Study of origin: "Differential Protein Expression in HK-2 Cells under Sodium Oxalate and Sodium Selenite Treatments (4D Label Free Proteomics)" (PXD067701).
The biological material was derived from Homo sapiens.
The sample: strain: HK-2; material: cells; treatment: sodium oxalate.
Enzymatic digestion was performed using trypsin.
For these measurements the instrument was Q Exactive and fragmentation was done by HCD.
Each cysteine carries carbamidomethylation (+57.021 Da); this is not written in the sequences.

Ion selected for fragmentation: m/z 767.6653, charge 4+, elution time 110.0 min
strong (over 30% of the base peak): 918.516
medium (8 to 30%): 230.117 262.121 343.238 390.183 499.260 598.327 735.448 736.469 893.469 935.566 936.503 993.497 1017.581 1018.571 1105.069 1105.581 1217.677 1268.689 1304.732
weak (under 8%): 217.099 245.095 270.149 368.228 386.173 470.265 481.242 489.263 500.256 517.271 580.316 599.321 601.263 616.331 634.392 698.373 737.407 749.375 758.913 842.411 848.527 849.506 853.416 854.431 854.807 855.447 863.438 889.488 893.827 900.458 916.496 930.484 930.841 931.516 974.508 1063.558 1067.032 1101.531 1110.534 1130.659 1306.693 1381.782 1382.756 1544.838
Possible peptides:
  FNQVEIKPEMIGHYLGEFSITYKPVK: 0.99
Modifications: none
Monoisotopic mass: 3066.5889 Da
Mass error: +14.1 ppm
Matched intensity: 54%
From protein: Small ribosomal subunit protein uS19 (RPS15, P62841)
Residues: 102-127
Organism: Homo sapiens
Neutral mass: 3066.632 Da
Specificity: one end was not made by the enzyme
Annotation: b2-NH3 (245.095), b2 (262.121), y3 (343.238), y6++ (368.228), b3 (390.183), internal QVEI (470.265), y15+++ (580.316), b5-NH3 (601.263), y5 (634.392), y6 (735.448), y7 (848.527), y23+++ (893.469), b15++ (900.458), y8-NH3 (918.516), y8 (935.566), b25+++ (974.508), b17++ (993.497), b18++ (1067.032), b19-H2O++ (1101.531), y19++ (1105.069), y19++ 13C (1105.581), b19++ (1110.534), y11 (1268.689), y12 (1381.782), y13 (1544.838)